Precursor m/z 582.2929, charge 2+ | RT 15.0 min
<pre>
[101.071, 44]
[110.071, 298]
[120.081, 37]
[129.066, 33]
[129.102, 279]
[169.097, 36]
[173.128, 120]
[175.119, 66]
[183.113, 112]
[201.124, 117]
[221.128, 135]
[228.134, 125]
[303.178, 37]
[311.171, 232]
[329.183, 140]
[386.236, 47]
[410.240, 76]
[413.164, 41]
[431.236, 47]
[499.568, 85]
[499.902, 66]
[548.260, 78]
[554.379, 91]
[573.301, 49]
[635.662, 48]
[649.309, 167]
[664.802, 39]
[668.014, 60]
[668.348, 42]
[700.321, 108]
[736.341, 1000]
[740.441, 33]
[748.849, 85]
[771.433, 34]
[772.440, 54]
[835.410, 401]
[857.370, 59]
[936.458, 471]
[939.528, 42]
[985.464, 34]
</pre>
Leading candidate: GAVTVSTNMAGR
ID confidence: good
Could also be: none
Modifications: none
Formula: C46H82N16O17S
Monoisotopic mass: 1162.5765 Da
Precursor error: -4.5 ppm
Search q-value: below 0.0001
Protein: Protein translocase subunit SecA (secA, B2UPV6)
Neutral mass: 1162.571 Da
Peak identities:
<pre>
[101.071, 44] [a2]
[110.071, 298] [unassigned]
[120.081, 37] [unassigned]
[129.066, 33] [b2]
[129.102, 279] [unassigned]
[169.097, 36] [unassigned]
[173.128, 120] [int VT-CO]
[175.119, 66] [y1]
[183.113, 112] [int VT-H2O]
[201.124, 117] [int VT]
[221.128, 135] [unassigned]
[228.134, 125] [b3]
[303.178, 37] [y3]
[311.171, 232] [b4-H2O]
[329.183, 140] [b4]
[386.236, 47] [unassigned]
[410.240, 76] [b5-H2O]
[413.164, 41] [unassigned]
[431.236, 47] [unassigned]
[499.568, 85] [unassigned]
[499.902, 66] [unassigned]
[548.260, 78] [y5]
[554.379, 91] [unassigned]
[573.301, 49] [unassigned]
[635.662, 48] [unassigned]
[649.309, 167] [y6]
[664.802, 39] [unassigned]
[668.014, 60] [unassigned]
[668.348, 42] [unassigned]
[700.321, 108] [unassigned]
[736.341, 1000] [y7]
[740.441, 33] [unassigned]
[748.849, 85] [unassigned]
[771.433, 34] [unassigned]
[772.440, 54] [unassigned]
[835.410, 401] [y8]
[857.370, 59] [unassigned]
[936.458, 471] [y9]
[939.528, 42] [unassigned]
[985.464, 34] [unassigned]
</pre>

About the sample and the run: The sample comes from Akkermansia muciniphila ATCC BAA-835. Sample details: strain: MucT (ATCC BAA-835); material: cells; medium: basal medium; treatment: vehicle control; time: 21 h. The protein sample was treated with trypsin for digestion. Which instrument and fragmentation? Orbitrap Exploris 480 and HCD.